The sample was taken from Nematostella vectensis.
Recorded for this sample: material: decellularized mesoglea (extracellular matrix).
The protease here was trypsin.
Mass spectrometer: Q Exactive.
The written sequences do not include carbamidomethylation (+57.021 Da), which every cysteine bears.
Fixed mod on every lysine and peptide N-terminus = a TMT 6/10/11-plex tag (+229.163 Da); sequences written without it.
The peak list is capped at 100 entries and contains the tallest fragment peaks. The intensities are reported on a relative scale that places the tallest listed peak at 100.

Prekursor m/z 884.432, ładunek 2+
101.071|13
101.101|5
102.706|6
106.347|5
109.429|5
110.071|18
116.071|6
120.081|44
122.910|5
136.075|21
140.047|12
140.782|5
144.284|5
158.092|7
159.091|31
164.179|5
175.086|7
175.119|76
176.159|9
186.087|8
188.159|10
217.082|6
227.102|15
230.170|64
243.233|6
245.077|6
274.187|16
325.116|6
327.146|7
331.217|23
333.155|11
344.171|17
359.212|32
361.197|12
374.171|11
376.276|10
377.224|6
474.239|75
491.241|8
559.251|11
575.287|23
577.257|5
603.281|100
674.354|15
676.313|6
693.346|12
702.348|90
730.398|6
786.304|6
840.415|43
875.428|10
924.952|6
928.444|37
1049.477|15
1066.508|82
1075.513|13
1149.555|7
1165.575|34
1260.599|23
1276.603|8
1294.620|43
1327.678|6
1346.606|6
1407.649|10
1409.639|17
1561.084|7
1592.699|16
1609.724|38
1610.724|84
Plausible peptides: {"EDEVPEFGQFWR": 0.99}
Mods: only the fixed ones; Share of listed intensity explained: 74%; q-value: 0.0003; Organism: Nematostella vectensis; Order not shown by the fragments: P5-E6, G8-Q9
Marked peaks: 603.281 = b3 | 702.348 = b4 | 1066.508 = y8 | 175.119 = y1 | 474.239 = b2 | 230.170 = cleaved tag | 120.081 = immonium F | 1294.620 = y10 | 840.415 = y6 | 928.444 = b6 | 1165.575 = y9 | 359.212 = b1 | 159.091 = immonium W | 1260.599 = b9 | 331.217 = a1 | 575.287 = a3 | 344.171 = y2-NH3 | 1409.639 = y11 | 227.102 = int. PE | 674.354 = a4 | 1049.477 = y8-NH3 | 1075.513 = b7 | 101.071 = immonium Q | 361.197 = y2 | 693.346 = y5 | 333.155 = int. FGQ | 374.171 = int. PEF | 559.251 = int. PEFGQ | 1407.649 = b10 | 875.428 = parent-H2O 2+ | 186.087 = int. GQ | 491.241 = y3-NH3 | 1276.603 = y10-H2O | 158.092 = y1-NH3 | 676.313 = y5-NH3 | 245.077 = int. DE | 217.082 = int. DE-CO